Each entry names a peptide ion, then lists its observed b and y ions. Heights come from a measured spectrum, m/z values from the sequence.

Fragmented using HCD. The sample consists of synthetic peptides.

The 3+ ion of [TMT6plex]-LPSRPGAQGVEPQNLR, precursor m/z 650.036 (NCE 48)
175.119 75 y1
288.203 14 y2
314.182 2 y5^2
342.224 3 b4^2
343.254 100 b1
402.246 9 y3
440.307 4 b2
454.779 3 b7^2
518.809 7 b8^2
527.339 12 b3
530.305 7 y4
547.319 31 b9^2
596.854 15 b10^2
627.357 84 y5
661.375 24 b11^2
683.440 2 b4
709.901 3 b12^2
756.400 10 y6
773.931 2 b13^2
803.426 6 y15^2
855.468 5 y7
908.552 2 b7
912.490 18 y8
1040.548 4 y9
1111.585 4 y10
1168.607 5 y11
1265.660 18 y12

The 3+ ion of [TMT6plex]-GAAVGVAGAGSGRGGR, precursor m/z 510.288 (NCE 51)
175.119 14 y1
232.140 3 y2
251.646 2 y5^2
287.192 15 b1
289.162 16 y3
295.162 1 y6^2
323.673 2 y7^2
358.229 46 b2
359.191 2 y8^2
387.702 3 y9^2
423.220 5 y10^2
429.266 100 b3
445.263 1 y4
472.755 1 y11^2
501.265 2 y12^2
528.334 29 b4
550.800 1 y13^2
585.356 70 b5
646.338 2 y7
684.424 7 b6
774.397 2 y9
812.483 1 b8
845.434 7 y10
944.502 2 y11
1001.523 1 y12

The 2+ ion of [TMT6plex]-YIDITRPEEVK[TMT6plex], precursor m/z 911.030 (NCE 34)
376.276 36 y1
393.234 28 b1
475.344 25 y2
506.318 14 b2
544.319 5 y7^2
600.861 100 y8^2
604.387 19 y3
609.340 6 b8^2
621.345 63 b3
658.375 8 y9^2
673.861 14 b9^2
714.917 3 y10^2
723.396 11 b10^2
734.429 10 b4
830.482 48 y5
835.476 7 b5
991.577 17 b6
1087.631 5 y7
1088.630 3 b7
1200.715 32 y8
1217.673 11 b8
1315.742 12 y9
1346.715 13 b9
1428.826 13 y10
1445.784 10 b10

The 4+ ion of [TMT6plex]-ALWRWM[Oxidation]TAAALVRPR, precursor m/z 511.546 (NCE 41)
175.119 75 y1
214.640 3 y3^2
264.174 11 y4^2
272.172 62 y2
301.207 43 b1
320.716 8 y5^2
356.235 16 y6^2
378.740 51 b4^2
391.753 22 y7^2
414.291 90 b2
427.272 100 y8^2
428.273 20 y3
471.779 8 b5^2
477.796 55 y9^2
527.341 18 y4
545.297 6 b6^2
551.313 10 y10^2
591.338 8 b13^3
595.821 16 b7^2
600.371 37 b3
631.339 18 b8^2
640.425 12 y5
644.353 8 y11^2
666.858 28 b9^2
702.376 19 b10^2
711.462 18 y6
782.500 11 y7
853.537 6 y8
954.584 3 y9

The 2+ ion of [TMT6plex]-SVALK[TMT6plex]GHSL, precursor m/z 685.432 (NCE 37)
110.071 10 imm. H
317.202 52 b1
356.193 14 y3
413.214 18 y4
416.271 36 b2
479.328 24 b5^2
487.308 45 b3
507.839 30 b6^2
576.369 100 b7^2
600.392 31 b4
619.885 70 b8^2
770.472 35 y5
883.556 26 y6
954.593 37 y7
1053.662 26 y8

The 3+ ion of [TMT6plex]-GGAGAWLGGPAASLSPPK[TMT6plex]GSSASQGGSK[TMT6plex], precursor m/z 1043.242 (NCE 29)
287.192 3 b1
344.213 2 b2
376.276 9 y1
415.250 5 b3
463.308 3 y2
472.272 5 b4
520.329 3 y3
543.309 16 b5
577.351 8 y4
705.409 3 y5
726.415 1 y11^2
729.388 25 b6
774.941 6 y12^2
792.441 8 y6
823.467 100 y13^2
842.472 30 b7
863.478 3 y7
866.983 24 y14^2
899.494 17 b8
923.525 5 y15^2
950.510 5 y8
956.515 27 b9
967.041 10 y16^2
1002.560 6 y17^2
1017.580 6 b18^2
1046.091 2 b19^2
1086.605 9 y19^2
1089.607 2 b20^2
1094.564 14 y10
1115.116 8 y20^2
1124.605 7 b11
1133.123 2 b21^2
1143.626 16 y21^2
1168.642 6 b22^2
1195.642 10 b12
1200.168 8 y22^2
1276.187 3 b24^2
1282.674 8 b13
1293.208 6 y23^2
1333.208 2 b26^2
1376.725 2 b27^2
1395.758 10 b14
1421.267 2 y27^2
1451.822 3 y11
1482.790 27 b15
1548.875 10 y12
1645.927 26 y13
1732.959 8 y14
1846.043 2 y15
1933.075 2 y16

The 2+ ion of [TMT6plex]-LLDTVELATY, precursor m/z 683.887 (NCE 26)
182.081 8 y1
283.129 29 y2
343.254 1 b1
354.166 2 y3
456.338 2 b2
571.365 6 b3
672.413 11 b4
771.481 20 b5
900.524 100 b6
1013.608 34 b7
1084.645 39 b8
1185.693 1 b9

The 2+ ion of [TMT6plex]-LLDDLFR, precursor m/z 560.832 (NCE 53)
175.119 100 y1
322.187 12 y2
343.254 44 b1
435.271 32 y3
456.338 13 b2
550.298 11 y4
571.365 26 b3
665.325 2 y5
686.392 35 b4
778.409 1 y6

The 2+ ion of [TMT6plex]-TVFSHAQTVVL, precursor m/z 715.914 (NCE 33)
231.170 7 y2
401.226 37 b5^2
430.286 2 b2
436.745 43 b6^2
500.774 89 b7^2
501.274 33 y9^2
550.809 4 y10^2
551.298 100 b8^2
577.355 7 b3
600.832 39 b9^2
650.367 26 b10^2
664.387 15 b4
801.446 13 b5
872.483 13 b6
1000.541 4 b7

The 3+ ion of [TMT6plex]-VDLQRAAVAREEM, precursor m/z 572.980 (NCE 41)
150.058 16 y1
329.239 13 b1
421.258 12 b5^2
444.266 100 b2
456.777 4 b6^2
492.295 12 b7^2
541.830 17 b8^2
557.350 32 b3
564.245 5 y4
577.348 12 b9^2
635.282 14 y5
637.338 25 y11^2
685.408 12 b4
694.851 2 y12^2
734.350 10 y6
805.387 17 y7
876.424 19 y8

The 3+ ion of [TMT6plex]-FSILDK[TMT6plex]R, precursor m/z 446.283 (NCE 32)
175.119 5 y1
266.692 100 y2^2
324.206 1 y3^2
377.239 3 b1
464.271 6 b2
480.806 2 y6^2
577.355 7 b3
581.865 4 b6^2
690.439 2 b4
805.466 28 b5

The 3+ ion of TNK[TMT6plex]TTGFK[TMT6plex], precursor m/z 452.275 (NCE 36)
216.098 22 b2
262.176 2 y2^2
287.182 17 b3^2
337.705 1 b4^2
376.276 52 y1
523.344 28 y2
570.363 17 y6^2
573.356 20 b3
580.366 100 y3
627.385 4 y7^2
674.403 3 b4
681.413 36 y4
782.461 10 y5